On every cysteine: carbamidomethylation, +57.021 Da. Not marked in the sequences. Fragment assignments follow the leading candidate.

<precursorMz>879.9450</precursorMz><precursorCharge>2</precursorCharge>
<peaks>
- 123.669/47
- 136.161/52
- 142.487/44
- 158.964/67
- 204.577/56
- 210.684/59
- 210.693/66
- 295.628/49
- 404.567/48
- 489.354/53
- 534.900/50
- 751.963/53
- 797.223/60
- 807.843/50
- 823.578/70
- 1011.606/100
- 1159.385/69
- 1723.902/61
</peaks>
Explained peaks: {"1011.606": "y9"}
Assignment: EVEECTPLEVAEILK (0.60); alternatively anything else (0.40)
Precursor neutral mass: 1757.875 Da

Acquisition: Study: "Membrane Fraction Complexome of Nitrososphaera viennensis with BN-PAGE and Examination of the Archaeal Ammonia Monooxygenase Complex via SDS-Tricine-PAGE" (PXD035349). The sample material stems from Nitrososphaera viennensis EN76. Experimental condition: strain: EN76; material: membrane fraction; medium: freshwater medium with ammonium chloride and pyruvate; setting: continuous bioreactor culture; extract: n-dodecyl-beta-D-maltoside solubilised membrane proteins, gel bands. Digestion protease: trypsin. Tandem mass spectra were obtained on Q Exactive HF. Fragments with a clear isotope pattern were recalculated as singly charged ions.